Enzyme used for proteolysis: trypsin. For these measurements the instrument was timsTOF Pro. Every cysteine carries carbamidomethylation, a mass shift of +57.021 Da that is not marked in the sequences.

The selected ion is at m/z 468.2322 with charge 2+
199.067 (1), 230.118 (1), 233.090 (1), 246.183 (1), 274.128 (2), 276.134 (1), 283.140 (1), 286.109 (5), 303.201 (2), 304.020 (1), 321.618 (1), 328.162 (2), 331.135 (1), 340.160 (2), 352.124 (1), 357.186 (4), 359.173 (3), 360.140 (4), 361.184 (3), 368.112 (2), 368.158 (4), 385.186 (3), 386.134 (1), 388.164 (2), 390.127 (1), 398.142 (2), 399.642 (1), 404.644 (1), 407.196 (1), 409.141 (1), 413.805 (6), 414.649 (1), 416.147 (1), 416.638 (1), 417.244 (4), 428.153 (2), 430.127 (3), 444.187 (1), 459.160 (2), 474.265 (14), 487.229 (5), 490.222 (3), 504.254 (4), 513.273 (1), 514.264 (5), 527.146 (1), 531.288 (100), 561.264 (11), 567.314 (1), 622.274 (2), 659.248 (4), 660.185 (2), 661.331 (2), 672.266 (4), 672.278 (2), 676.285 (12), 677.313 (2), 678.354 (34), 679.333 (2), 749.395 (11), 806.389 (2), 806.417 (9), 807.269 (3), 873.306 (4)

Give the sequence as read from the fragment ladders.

A precursor at m/z 468.2322 with charge 2+ means a neutral mass of 934.450 Da.

y ions in order from the C-terminus, measured from water plus a proton (19.018):
y2 246.183: +227.165 = a gap that fits K + V (order open)
y3 303.201: +57.018 = G
y4 417.244: +114.043 = N
y5 474.265: +57.021 = G
y6 531.288: +57.023 = G
y7 678.354: +147.066 = F
y8 749.395: +71.041 = A
y9 806.417: +57.022 = G
What remains between the final y ion and the whole peptide (MH+)? 129.04 = E

Sequence with mass gaps: EGAFGGNG<227.165>.

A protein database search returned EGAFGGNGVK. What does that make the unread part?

The gap of 227.165 is VK, calculated 227.163.
Total: 934.451 Da calculated, 934.450 Da from the precursor.

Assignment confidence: 0.99
Labelled peaks:
- 531.288: y6
- 678.354: y7
- 474.265: y5
- 749.395: y8
- 806.417: y9
- 514.264: y6-NH3
- 417.244: y4
- 303.201: y3
- 328.162: internal-GNGV
- 672.278: b8-H2O
- 661.331: y7-NH3
- 246.183: y2
- 444.187: b5-H2O
- 276.134: internal-GAF
Another precursor seems to contribute: GGFDAEDAR, charge 2, m/z 469.20; its peaks: y3 361.184, y4 490.222, y5 561.264, y6 676.285